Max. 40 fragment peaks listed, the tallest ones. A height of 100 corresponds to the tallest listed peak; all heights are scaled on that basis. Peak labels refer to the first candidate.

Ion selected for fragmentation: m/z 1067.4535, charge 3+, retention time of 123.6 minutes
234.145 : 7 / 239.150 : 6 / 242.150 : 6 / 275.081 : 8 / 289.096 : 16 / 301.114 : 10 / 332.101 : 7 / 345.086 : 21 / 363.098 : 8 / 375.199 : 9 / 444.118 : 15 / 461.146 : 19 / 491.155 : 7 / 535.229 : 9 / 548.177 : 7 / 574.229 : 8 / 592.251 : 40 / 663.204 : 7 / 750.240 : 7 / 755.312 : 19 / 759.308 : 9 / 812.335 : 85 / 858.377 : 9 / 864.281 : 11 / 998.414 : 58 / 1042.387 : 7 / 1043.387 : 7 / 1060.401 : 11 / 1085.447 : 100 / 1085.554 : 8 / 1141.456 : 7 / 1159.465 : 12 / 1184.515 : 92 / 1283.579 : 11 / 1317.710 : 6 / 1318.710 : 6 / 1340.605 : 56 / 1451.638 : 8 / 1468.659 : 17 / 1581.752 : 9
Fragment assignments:
- 375.199: y3 +AER
- 535.229: y4 +C[+57.0215]
- 592.251: y5 +G
- 755.312: y6 +Y
- 812.335: y7 +G
- 998.414: y8 +W
- 1085.447: y9 +S
- 1184.515: y10 +V
- 1283.579: y11 +V
- 1340.605: y12 +G
- 1468.659: y13 +Q
- 1581.752: y14 +L
- 363.098: b3 +DSC[+57.0215]
- 491.155: b4 +Q
- 548.177: b5 +G
- 663.204: b6 +D
- 750.240: b7 +S
- 864.281: b9 +GG
- 1060.401: b11 +PV
- 1159.465: b12 +V
- 1451.638: y13-NH3
- 345.086: b3-H2O
- 1042.387: b11-H2O
- 1141.456: b12-H2O
- 242.150: int(LQ)
- 275.081: int(C[+57.0215]N)
- 289.096: int(C[+57.0215]Q)
- 301.114: int(QGD)
- 332.101: int(C[+57.0215]NG)
- 461.146: int(C[+57.0215]QGD)
- 1043.387: b11-H2O iso1
Peptide: DSC[+57.0215]QGDSGGPVVC[+57.0215]NGELQGVVSWGYGC[+57.0215]AER - 99%
Modified residues: carbamidomethylation on C3, carbamidomethylation on C13 and carbamidomethylation on C27
Formula: C130H198N40O49S3
Monoisotopic mass: 3199.3393 Da
Precursor error: -0.2 ppm
Cleavages seen: 20 of 29

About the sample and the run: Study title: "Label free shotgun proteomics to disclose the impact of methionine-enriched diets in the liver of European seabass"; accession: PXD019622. The analysed material came from Dicentrarchus labrax. Conditions of this sample: material: liver; time: 85 days of feeding. Enzyme used for proteolysis: trypsin. Recorded on Q Exactive.